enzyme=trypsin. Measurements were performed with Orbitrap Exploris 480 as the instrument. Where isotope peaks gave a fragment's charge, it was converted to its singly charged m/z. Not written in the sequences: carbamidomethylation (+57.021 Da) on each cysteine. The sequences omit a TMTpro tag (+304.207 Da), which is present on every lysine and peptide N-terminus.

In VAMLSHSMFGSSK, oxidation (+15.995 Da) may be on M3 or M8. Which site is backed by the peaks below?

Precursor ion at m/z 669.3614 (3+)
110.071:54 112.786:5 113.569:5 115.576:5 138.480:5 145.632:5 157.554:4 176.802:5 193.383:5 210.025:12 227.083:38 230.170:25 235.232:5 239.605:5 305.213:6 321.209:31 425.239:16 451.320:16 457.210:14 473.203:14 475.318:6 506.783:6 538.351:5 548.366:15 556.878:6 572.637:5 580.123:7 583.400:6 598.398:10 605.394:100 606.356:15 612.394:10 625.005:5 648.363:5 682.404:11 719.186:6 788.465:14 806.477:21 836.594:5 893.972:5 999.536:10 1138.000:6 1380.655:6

The modification must be on M8, not on M3, to fit b3 at 606.356 and b5 at 806.477. The site of modification is M8; the peptide is VAMLSHSM[+15.9949]FGSSK.

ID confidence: 0.99
Assignments:
451.320 y1
538.351 y2
682.404 y4
475.318 b2
606.356 b3
806.477 b5
999.536 y7-CH4SO
788.465 b5-H2O
506.783 b7-H2O++
110.071 H immonium
305.213 tag ion